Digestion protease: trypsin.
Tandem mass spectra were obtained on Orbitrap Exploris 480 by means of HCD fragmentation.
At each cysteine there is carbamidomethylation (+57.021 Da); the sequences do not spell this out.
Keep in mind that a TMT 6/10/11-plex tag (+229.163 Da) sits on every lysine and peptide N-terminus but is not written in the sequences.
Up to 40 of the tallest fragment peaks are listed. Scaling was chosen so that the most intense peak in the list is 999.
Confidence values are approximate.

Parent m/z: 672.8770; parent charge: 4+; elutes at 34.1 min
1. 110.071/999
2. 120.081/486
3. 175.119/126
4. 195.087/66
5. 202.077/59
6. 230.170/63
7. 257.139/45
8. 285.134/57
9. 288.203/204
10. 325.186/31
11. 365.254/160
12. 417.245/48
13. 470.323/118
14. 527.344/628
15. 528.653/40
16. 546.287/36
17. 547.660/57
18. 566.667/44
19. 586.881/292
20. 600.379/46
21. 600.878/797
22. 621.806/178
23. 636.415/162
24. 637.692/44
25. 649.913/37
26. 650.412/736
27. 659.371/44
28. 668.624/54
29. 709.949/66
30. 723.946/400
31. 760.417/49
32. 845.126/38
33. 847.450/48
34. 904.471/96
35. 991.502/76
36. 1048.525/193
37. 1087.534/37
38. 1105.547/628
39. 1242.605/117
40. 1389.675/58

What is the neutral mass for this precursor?
That works out to 2687.479 Da: (m/z − 1.00728) × 4.

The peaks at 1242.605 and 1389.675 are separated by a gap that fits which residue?
Observed 147.070, residue mass 147.068, matched to phenylalanine (F).

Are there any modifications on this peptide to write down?
No modification to report.

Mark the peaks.
y1 +R (175.12), y2 +I (288.20), y3 +E (417.25), y4 +E (546.29), y5 +L (659.37), y6 +T (760.42), y7 +S (847.45), y8 +G (904.47), y9 +S (991.50), y10 +G (1048.53), y11 +G (1105.55), y12 +H (1242.61), y12(2+) (621.81), y13 +F (1389.68), b3(2+) +AAK (365.25), b5(2+) +PI (470.32), b6(2+) +N (527.34), b7(2+) +F (600.88), b8(2+) +V (650.41), b9(2+) +F (723.95), b10(3+) +H (528.65), b11(3+) +G (547.66), b12(3+) +G (566.67), y11-H2O (1087.53), precursor-NH3(4+) (668.62), internal-HG (195.09), internal-FH-CO (257.14), internal-FH (285.13), internal-PIN (325.19), immonium H (110.07), immonium F (120.08), cleaved tag (230.17)

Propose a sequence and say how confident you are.
* AAKPINFVFHGGSGSTLEEIR - secure, 99%

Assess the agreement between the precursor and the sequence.
theoretical_mz=672.8773; error=-0.4 ppm.

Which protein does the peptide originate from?
Fructose-bisphosphate aldolase (EG352_15235, A0AAD1DWB6, Chryseobacterium indologenes), residues 252 to 272 (not unique: other genes encoding it, 1).